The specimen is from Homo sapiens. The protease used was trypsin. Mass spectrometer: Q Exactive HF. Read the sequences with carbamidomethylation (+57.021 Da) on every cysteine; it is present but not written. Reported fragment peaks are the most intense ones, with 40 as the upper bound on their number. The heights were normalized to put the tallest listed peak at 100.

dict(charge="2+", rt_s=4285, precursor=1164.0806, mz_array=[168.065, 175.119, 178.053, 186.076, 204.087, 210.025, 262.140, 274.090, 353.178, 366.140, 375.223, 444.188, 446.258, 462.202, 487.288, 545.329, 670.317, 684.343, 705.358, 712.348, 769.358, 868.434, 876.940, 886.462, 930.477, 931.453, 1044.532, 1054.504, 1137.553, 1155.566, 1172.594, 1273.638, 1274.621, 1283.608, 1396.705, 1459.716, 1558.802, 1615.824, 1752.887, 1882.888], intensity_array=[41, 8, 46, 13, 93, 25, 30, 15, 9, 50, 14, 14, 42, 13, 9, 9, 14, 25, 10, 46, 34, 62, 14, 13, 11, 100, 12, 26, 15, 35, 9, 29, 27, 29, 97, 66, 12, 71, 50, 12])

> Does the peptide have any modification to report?
Yes, it bears deamidation on Q14.

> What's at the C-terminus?
K, lysine.

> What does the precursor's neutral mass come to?
By the relation M = (m/z − 1.00728) × 2, M is 2326.147 Da.

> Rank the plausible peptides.
SITCIHGVWTQLPQ[+0.9840]CVAIDK
P(correct): 0.98

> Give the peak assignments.
m/z 262.140: y_2
m/z 375.223: y_3
m/z 444.188: b_4-H2O
m/z 446.258: y_4
m/z 462.202: b_4
m/z 545.329: y_5
m/z 670.317: PQ[+0.9840]CVAI internal
m/z 705.358: y_6
m/z 712.348: b_6
m/z 769.358: b_7
m/z 868.434: b_8
m/z 876.940: y_15^2
m/z 931.453: y_8
m/z 1044.532: y_9
m/z 1054.504: b_9
m/z 1137.553: b_10-H2O
m/z 1155.566: b_10
m/z 1172.594: y_10
m/z 1273.638: y_11
m/z 1283.608: b_11
m/z 1396.705: b_12
m/z 1459.716: y_12
m/z 1558.802: y_13
m/z 1615.824: y_14
m/z 1752.887: y_15

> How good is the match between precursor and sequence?
Using the theoretical m/z of 1164.0798, one obtains an error of +0.7 ppm.

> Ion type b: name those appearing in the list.
b4, b6, b7, b8, b9, b10, b11 and b12.

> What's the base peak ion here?
The identity of the m/z 931.453 peak is y_8: the last 8 residues (PQCVAIDK), charge 1+.

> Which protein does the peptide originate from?
Complement factor H (CFH, P08603), residues 730 to 749.